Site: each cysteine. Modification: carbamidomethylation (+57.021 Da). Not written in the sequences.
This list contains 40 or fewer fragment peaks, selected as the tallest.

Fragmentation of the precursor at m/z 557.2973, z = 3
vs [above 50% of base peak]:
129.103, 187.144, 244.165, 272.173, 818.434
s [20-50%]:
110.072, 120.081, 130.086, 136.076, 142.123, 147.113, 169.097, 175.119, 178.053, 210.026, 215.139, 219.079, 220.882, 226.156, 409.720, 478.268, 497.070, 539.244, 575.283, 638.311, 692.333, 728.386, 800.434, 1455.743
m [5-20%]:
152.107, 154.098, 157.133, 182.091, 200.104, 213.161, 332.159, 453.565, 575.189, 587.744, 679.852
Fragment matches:
y1 +K 147.113
y2 +P 244.165
y4 +YA 478.268
y7 +PKD 818.434
y7^2 409.720
y13^2 679.852
y14 +P 1455.743
y14^2 728.386
b2 +LT 215.139
y1-H2O 129.103
y1-NH3 130.086
y2-H2O 226.156
y5-H2O 575.283
y7-H2O 800.434
a2 187.144
PA internal 169.097
YAP internal 332.159
PPASGE internal 539.244
imm. Y 136.076
Candidate peptides: {"LTPPASGEVPKDYAPK": "90%"}
Elemental formula: C76H120N18O24
Theoretical neutral mass: 1668.8723 Da
Mass error: -1.3 ppm
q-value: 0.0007
Precursor neutral mass: 1668.870 Da

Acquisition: Digest: trypsin. Which instrument? Orbitrap Fusion. Fragment m/z values are singly charged equivalents where a charge could be assigned, and as recorded otherwise.